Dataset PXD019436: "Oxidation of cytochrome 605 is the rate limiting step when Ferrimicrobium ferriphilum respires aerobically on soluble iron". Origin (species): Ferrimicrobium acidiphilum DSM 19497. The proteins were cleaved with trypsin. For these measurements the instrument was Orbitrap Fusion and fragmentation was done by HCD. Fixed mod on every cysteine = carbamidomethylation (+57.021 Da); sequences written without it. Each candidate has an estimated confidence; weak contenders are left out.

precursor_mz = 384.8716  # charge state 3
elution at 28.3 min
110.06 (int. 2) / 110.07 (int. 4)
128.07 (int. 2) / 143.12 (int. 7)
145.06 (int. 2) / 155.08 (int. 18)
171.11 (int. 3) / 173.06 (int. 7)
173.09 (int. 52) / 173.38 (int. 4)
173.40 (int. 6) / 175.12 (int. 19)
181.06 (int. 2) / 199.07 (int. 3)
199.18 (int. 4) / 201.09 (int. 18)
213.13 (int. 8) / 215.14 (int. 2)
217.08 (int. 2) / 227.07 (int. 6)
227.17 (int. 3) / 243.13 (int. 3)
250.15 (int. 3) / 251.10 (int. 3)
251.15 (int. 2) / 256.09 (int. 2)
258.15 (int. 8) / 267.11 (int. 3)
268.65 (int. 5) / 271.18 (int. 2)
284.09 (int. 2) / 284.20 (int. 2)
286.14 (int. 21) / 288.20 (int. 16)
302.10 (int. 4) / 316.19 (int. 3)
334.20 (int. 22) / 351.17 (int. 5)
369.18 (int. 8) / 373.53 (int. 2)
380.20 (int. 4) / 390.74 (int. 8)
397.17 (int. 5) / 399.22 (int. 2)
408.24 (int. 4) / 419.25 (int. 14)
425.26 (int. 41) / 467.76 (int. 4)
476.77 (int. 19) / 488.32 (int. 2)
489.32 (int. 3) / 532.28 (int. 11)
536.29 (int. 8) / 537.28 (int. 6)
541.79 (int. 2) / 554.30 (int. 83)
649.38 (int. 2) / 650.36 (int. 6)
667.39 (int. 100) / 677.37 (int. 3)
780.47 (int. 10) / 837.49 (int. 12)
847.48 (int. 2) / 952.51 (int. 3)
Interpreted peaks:
imm H 110.07
internal-GL-CO 143.12
internal-DG-CO 145.06
internal-GL 171.11
internal-DG 173.06
a2+ 173.09
y1+ 175.12
internal-LL-CO 199.18
b2+ 201.09
y3++ 213.13
internal-LE-CO 215.14
internal-LL 227.17
internal-LE 243.13
internal-HL 251.15
internal-EH 267.11
y4-H2O++ 268.65
y2-NH3+ 271.18
internal-EDG-H2O 284.09
internal-GLL 284.20
internal-DGL 286.14
y2+ 288.20
internal-EDG 302.10
y5++ 334.20
internal-LEH 380.20
y6++ 390.74
y3-NH3+ 408.24
y7++ 419.25
y3+ 425.26
y8-H2O++ 467.76
y8++ 476.77
y9-H2O++ 532.28
y4-H2O+ 536.29
y4-NH3+ 537.28
y4+ 554.30
y5-H2O+ 649.38
y5-NH3+ 650.36
y5+ 667.39
y6+ 780.47
y7+ 837.49
Top hit: AEDGLLEHLR, high, 99%
Calculated mass: 1151.5935 Da | Error: -0.4 ppm | Explained intensity: 84% | Cleavages seen: 8 of 9 | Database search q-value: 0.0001